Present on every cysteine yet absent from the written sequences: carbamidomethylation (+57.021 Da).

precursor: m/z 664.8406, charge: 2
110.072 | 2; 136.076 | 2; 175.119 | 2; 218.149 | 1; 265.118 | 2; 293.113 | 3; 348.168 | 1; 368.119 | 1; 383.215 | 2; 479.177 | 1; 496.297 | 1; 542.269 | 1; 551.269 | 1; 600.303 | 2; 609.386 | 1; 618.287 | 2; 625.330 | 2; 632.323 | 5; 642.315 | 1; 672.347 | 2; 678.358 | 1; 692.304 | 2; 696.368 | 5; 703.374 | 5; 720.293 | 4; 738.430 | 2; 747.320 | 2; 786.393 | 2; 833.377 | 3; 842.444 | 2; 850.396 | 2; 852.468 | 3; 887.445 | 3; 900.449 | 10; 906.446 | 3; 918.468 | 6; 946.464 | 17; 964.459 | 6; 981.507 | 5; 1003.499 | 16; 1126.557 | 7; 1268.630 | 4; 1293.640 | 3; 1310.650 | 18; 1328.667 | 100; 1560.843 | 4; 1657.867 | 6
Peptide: (+27.99)-YRENELLHAR (more likely than not)
Peak assignments:
175.119	y1 +R
383.215	y3 +HA
496.297	y4 +L
609.386	y5 +L
738.430	y6 +E
852.468	y7 +N
981.507	y8 +E
348.168	b2 +(+27.99)-YR
720.293	b5 +ENE
833.377	b6 +L
946.464	b7 +L
542.269	b8++ +H
692.304	a5
918.468	a7
1328.667	p
110.072	Imm-H
136.076	Imm-Y

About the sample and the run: The sample material stems from Chlamydomonas reinhardtii. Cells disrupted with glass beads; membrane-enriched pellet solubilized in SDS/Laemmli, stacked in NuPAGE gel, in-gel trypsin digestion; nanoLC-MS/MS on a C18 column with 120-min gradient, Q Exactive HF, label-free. The sample: material: cells, membrane-enriched pellet; treatment: control (UV-B blocked); time: 16 h; medium: High Salt Medium. The proteins had been digested by trypsin. Measurements were performed with Q Exactive HF as the instrument.